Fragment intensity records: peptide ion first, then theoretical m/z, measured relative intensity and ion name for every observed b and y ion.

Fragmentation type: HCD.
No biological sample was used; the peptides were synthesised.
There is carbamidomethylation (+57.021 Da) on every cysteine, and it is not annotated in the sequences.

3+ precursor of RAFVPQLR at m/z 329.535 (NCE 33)
175.119 589 y1
228.146 340 b2
257.161 160 y4^2
288.203 260 y2
375.214 999 b3
416.262 410 y3
474.282 180 b4
513.314 929 y4

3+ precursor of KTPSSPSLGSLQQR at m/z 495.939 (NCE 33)
175.119 120 y1
216.122 10 y3^2
230.150 60 b2
272.664 60 y4^2
299.663 20 b6^2
303.178 150 y2
316.180 30 y5^2
343.179 30 b7^2
344.690 20 y6^2
401.233 20 y7^2
428.232 20 b9^2
431.236 559 y3
493.275 40 y9^2
501.267 150 b5
528.290 10 b11^2
544.320 240 y4
580.307 10 y11^2
631.352 320 y5
685.352 380 b7
688.374 999 y6
798.436 40 b8
801.458 120 y7
855.457 50 b9
888.490 70 y8
942.489 50 b10
985.543 10 y9

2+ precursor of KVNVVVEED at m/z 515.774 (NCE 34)
134.045 999 y1
228.171 40 b2
263.087 226 y2
270.679 53 b5^2
320.213 27 b6^2
342.214 67 b3
392.130 67 y3
441.282 320 b4
491.198 27 y4
540.350 506 b5
639.419 360 b6
768.461 240 b7
897.504 40 b8

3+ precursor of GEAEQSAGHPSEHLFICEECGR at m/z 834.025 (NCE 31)
175.119 40 y1
187.071 719 b2
232.140 40 y2
258.108 589 b3
387.151 210 b4
392.171 150 y3
521.214 190 y4
650.256 250 y5
659.276 280 b13^2
660.795 100 y10^2
673.279 20 b7
715.818 170 b14^2
789.353 110 b15^2
810.287 659 y6
817.359 749 y13^2
867.359 190 b9
885.888 110 y14^2
914.399 250 y15^2
923.371 699 y7
949.917 200 y16^2
993.433 450 y17^2
1057.463 100 y18^2
1070.439 999 y8
1121.984 90 y19^2
1157.502 120 y20^2
1180.487 70 b12
1183.523 280 y9
1320.582 130 y10
1633.710 300 y13

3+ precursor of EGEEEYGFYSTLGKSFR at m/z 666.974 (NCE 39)
175.119 270 y1
187.071 350 b2
297.672 40 y5^2
316.114 130 b3
322.187 100 y2
354.214 70 y6^2
404.737 90 y7^2
409.219 350 y3
445.157 40 b4
448.253 200 y8^2
529.785 220 y9^2
537.314 150 y4
594.336 999 y5
603.319 70 y10^2
631.830 130 y11^2
707.420 480 y6
713.362 50 y12^2
808.468 440 y7
895.500 919 y8
1058.563 539 y9
1205.631 80 y10
1262.653 180 y11
1425.716 30 y12

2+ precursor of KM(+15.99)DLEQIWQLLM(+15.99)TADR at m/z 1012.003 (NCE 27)
175.119 400 y1
276.138 100 b2
290.146 100 y2
361.183 100 y3
391.165 200 b3
462.231 200 y4
504.249 200 b4
609.266 200 y5
633.291 200 b5
722.350 300 y6
761.350 100 b6
835.434 300 y7
874.434 500 b7
963.493 400 y8
1060.513 200 b8
1149.572 999 y9
1188.572 100 b9
1262.656 300 y10
1301.656 100 b10
1390.715 300 y11
1414.740 100 b11
1519.757 200 y12
1747.868 100 y14

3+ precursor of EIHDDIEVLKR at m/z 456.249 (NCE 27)
175.119 152 y1
208.653 87 y3^2
243.134 65 b2
258.187 239 y4^2
303.214 239 y2
322.708 87 y5^2
379.250 195 y6^2
380.193 65 b3
416.298 608 y3
436.764 65 y7^2
494.277 326 y8^2
515.366 565 y4
562.807 999 y9^2
610.247 261 b5
644.409 304 y5
723.331 152 b6
852.373 174 b7
872.520 65 y7
951.442 43 b8
987.547 65 y8

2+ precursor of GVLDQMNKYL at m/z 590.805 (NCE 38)
132.102 559 y1
157.097 999 b2
270.181 213 b3
295.165 413 y2
385.208 107 b4
423.260 493 y3
562.294 67 y9^2
644.307 107 b6
668.344 133 y5
758.350 93 b7
796.402 107 y6
911.429 213 y7
1049.508 93 b9

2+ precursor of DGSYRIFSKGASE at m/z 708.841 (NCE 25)
148.060 30 y1
173.056 10 b2
235.092 180 y2
260.088 30 b3
306.130 20 y3
363.151 80 y4
491.246 90 y5
527.769 40 b9^2
556.280 120 b10^2
578.278 150 y6
591.799 420 b11^2
622.817 30 y11^2
635.315 240 b12^2
651.328 999 y12^2
692.336 60 b6
725.346 40 y7
838.430 20 y8
839.405 130 b7
926.437 80 b8
1054.532 110 b9
1111.553 10 b10
1182.590 20 b11

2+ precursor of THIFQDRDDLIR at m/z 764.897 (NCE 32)
175.119 789 y1
239.114 999 b2
288.203 60 y2
352.198 579 b3
394.225 100 y6^2
401.287 929 y3
499.266 100 b4
507.244 50 b8^2
516.314 519 y4
564.757 130 b9^2
589.302 100 y9^2
621.299 160 b10^2
627.325 60 b5
631.341 100 y5
645.844 140 y10^2
677.841 70 b11^2
714.373 130 y11^2
742.352 190 b6
787.442 210 y6
898.453 40 b7
902.469 30 y7
1013.480 360 b8
1030.528 60 y8
1128.507 719 b9
1177.596 50 y9
1241.591 150 b10
1354.675 200 b11